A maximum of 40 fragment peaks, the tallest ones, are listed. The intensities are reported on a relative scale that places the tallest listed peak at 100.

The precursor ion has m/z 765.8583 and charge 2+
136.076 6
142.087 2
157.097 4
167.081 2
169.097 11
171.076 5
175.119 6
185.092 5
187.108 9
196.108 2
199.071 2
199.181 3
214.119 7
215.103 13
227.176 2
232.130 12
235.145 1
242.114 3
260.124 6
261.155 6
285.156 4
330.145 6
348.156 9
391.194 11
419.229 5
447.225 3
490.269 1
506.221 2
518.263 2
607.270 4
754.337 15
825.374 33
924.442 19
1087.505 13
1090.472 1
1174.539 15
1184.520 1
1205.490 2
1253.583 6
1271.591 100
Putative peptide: (cam)-TTPSYVAFTDSER (moderate, 65%); else something unlisted (very low, 35%)
Neutral mass: 1529.702 Da
Assignments: 175.12 (y1); 391.19 (y3); 506.22 (y4); 754.34 (y6); 825.37 (y7); 1087.51 (y9); 1174.54 (y10); 1271.59 (y11); 260.12 (b2); 607.27 (b5); 924.44 (b8); 1253.58 (y11-H2O); 242.11 (b2-H2O); 232.13 (a2); 157.10 (internal PS-CO); 167.08 (internal PS-H2O); 185.09 (internal PS); 330.15 (internal PSY-H2O); 348.16 (internal PSY); 419.23 (internal VAFT); 447.23 (internal PSYV); 518.26 (internal PSYVA); 136.08 (immonium Y)

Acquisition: The material is from Schistosoma mansoni. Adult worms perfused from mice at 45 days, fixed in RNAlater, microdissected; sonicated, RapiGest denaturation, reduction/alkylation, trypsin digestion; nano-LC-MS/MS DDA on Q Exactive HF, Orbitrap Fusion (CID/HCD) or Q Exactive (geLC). Conditions of this sample: material: esophageal fragment; time: adult, 45 days after mouse infection. Proteolytic enzyme: trypsin.